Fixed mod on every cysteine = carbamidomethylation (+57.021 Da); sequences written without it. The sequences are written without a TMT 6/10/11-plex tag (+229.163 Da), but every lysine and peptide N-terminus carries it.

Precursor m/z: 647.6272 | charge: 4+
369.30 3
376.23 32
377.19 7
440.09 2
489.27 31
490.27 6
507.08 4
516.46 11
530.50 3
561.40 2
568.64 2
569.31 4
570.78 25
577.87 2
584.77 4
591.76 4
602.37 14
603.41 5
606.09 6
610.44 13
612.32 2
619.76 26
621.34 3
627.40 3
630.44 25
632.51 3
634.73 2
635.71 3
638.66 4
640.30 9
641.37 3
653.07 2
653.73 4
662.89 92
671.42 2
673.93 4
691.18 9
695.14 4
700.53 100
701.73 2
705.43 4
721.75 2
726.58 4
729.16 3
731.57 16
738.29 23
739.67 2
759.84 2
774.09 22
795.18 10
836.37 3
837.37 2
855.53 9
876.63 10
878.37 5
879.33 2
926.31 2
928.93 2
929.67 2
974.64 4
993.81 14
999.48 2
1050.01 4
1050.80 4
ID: LLLAPVYHCLHYFELLK [firm]
PTMs: only the fixed ones
Chemical formula: C120[13C]8H197N25[15N]2O27S
Theoretical neutral mass: 2586.4802 Da
Mass error: -0.2 ppm
Taxon: Mus musculus
Measured neutral mass: 2586.480 Da
Residues the ladder does not order: L1-L3, P5-V6, H8-H11
Explained peaks: 700.53: b(15)³⁺, 662.89: b(14)³⁺, 376.23: y(1), 489.27: y(2), 619.76: b(13)³⁺, 570.78: b(12)³⁺, 738.29: b(16)³⁺, 774.09: b(11)²⁺, 731.57: y(4), 602.37: y(3), 993.81: b(14)²⁺, 516.46: b(11)³⁺, 876.63: y(11)²⁺, 795.18: y(10)²⁺, 855.53: b(12)²⁺, 640.30: b(4), 377.19: y(1) 13C, 490.27: y(2) 13C, 878.37: y(5), 603.41: y(3) 13C, 1050.01: b(15)²⁺, 974.64: y(13)²⁺, 569.31: b(3), 641.37: b(4) 13C, 836.37: b(6), 879.33: y(5) 13C, 928.93: b(13)²⁺, 999.48: b(7)

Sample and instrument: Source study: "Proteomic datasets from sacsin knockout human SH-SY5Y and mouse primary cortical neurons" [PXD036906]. Species: Mus musculus. Enzyme: trypsin. Frag. method: CID. The fragment scans are low resolution (about ±0.5 m/z).